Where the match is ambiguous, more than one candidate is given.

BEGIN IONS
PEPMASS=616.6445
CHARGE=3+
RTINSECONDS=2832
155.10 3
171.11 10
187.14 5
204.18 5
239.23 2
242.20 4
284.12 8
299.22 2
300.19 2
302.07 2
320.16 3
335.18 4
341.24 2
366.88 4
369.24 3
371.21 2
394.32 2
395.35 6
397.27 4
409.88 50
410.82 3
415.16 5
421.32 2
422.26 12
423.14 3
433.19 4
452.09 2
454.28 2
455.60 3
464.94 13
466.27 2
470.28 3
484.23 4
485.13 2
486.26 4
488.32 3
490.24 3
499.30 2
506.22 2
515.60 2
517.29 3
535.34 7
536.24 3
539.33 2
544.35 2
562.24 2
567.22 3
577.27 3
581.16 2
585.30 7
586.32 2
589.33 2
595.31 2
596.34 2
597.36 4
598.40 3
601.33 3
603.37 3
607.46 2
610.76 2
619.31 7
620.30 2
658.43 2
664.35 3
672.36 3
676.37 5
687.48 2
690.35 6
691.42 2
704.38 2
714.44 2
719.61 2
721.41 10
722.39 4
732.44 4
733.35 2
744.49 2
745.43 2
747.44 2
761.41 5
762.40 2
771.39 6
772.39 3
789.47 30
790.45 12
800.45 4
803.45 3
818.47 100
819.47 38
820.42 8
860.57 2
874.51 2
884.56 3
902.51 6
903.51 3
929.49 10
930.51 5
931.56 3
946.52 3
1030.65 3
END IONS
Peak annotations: 204.18 = y(2) +GK, 335.18 = y(3) +M, 422.26 = y(4) +S, 535.34 = y(5) +I, 664.35 = y(6) +E, 721.41 = y(7) +G, 818.47 = y(8) +P, 409.88 = y(8)^2, 946.52 = y(9) +Q, 171.11 = b(2) +VA, 341.24 = b(4) +IG, 470.28 = b(5) +E, 585.30 = b(6) +D, 732.44 = b(7) +F, 789.47 = b(8) +G, 902.51 = b(9) +L, 1030.65 = b(10) +Q, 517.29 = y(5)-H2O, 800.45 = y(8)-H2O, 929.49 = y(9)-NH3, 464.94 = y(9)-H2O^2, 771.39 = b(8)-H2O, 423.14 = y(4) isotope, 536.24 = y(5) isotope, 586.32 = b(6) isotope, 722.39 = y(7) isotope, 733.35 = b(7) isotope, 772.39 = b(8)-H2O isotope, 790.45 = b(8) isotope, 819.47 = y(8) isotope, 903.51 = b(9) isotope, 930.51 = y(9)-NH3 isotope
Peptide: VAIGEDFGLQPGEISMGK, probability 99%
Modifications: none
Calculated mass: 1846.9135 Da
Explained intensity: 64%
Bonds covered: 14 of 17
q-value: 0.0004
Protein: Hydrogenase, Fe-only (Ccel_2303, B8I4Y6)
Protein positions: 233-250
Neutral mass: 1846.912 Da

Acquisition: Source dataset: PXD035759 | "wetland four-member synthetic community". Sample details: organism: Ruminiclostridium cellulolyticum + Desulfovibrio vulgaris + Methanospirillum hungatei + Methanosaeta concilii; strain: H10 + Hildenborough + JF-1 + GP6; material: cells (quad-culture cell pellet); medium: modified VM medium with 10 g/L cellulose. Digestion was done with trypsin. Mass spectrometer LTQ Orbitrap Elite, fragmentation HCD. MS2 resolution: low (0.5 m/z tolerance).